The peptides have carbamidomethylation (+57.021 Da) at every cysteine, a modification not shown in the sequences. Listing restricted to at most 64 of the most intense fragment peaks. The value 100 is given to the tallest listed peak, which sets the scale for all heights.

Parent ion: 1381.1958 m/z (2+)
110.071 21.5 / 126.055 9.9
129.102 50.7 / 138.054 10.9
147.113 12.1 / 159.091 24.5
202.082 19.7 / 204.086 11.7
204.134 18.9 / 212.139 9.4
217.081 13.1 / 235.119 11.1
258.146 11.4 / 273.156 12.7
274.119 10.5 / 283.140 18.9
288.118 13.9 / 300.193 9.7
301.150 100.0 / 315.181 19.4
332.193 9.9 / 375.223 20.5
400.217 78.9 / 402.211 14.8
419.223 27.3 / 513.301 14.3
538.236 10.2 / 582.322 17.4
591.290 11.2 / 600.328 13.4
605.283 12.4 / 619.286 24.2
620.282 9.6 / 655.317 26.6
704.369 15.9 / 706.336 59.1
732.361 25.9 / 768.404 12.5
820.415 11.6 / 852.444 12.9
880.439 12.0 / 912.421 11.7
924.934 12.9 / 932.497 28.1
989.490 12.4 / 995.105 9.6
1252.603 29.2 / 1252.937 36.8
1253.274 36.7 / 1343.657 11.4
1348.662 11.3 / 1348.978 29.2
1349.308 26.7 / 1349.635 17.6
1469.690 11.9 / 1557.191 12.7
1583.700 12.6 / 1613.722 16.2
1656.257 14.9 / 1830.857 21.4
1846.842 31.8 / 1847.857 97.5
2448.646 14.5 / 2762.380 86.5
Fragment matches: 147.113 (y1) | 375.223 (y3) | 852.444 (y7) | 202.082 (b2) | 301.150 (b3) | 400.217 (b4) | 513.301 (b5) | 600.328 (b6) | 129.102 (y1-H2O) | 258.146 (y2-H2O) | 1830.857 (y17-NH3) | 283.140 (b3-H2O) | 582.322 (b6-H2O) | 768.404 (b7-H2O) | 273.156 (a3) | 300.193 (internal VIS) | 402.211 (internal SWK) | 159.091 (imm. W)
Peptide: NSVVISWKPPADDGGSWITNYVVEK (confidence 90%)
Modified residues: none | Chemical formula: C126H189N31O39 | Theoretical neutral mass: 2760.3759 Da | Matched intensity: 32% | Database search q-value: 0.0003 | Order not shown by the fragments: N1-S2, W7-I18, T19-V22, V23-E24

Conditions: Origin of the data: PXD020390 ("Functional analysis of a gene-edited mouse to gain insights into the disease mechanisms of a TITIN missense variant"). Taxon: Mus musculus. Conditions of this sample: material: heart. The proteins underwent trypsin digestion. Acquisition was done on Q Exactive.